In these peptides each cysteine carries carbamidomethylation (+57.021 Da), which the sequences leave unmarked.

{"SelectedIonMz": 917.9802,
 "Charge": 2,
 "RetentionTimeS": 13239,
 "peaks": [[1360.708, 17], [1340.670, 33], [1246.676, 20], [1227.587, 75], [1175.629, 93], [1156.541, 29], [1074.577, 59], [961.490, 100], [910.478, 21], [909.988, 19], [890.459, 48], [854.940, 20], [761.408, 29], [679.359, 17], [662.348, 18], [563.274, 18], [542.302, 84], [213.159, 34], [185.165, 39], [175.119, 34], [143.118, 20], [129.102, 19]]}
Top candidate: LVFDNATLAEVVAETSR (99%)
PTMs: none | Elemental formula: C80H131N21O28 | Theoretical neutral mass: 1833.9472 Da | Matched intensity: 60% | Bonds covered: 11 of 16 | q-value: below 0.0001 | Source protein: Transmembrane sensor (PP_0866, Q88PI4) | Species: Pseudomonas putida | Precursor neutral mass: 1833.946 Da
Peaks accounted for: 175.119 (y1); 563.274 (y5); 662.348 (y6); 761.408 (y7); 890.459 (y8); 961.490 (y9); 1074.577 (y10); 1175.629 (y11); 1246.676 (y12); 1360.708 (y13); 213.159 (b2); 185.165 (a2)

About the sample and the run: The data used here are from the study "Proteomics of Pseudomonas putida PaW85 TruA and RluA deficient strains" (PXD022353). The specimen is from Pseudomonas putida KT2440. enzyme=trypsin. Note that the instrument was LTQ Orbitrap XL.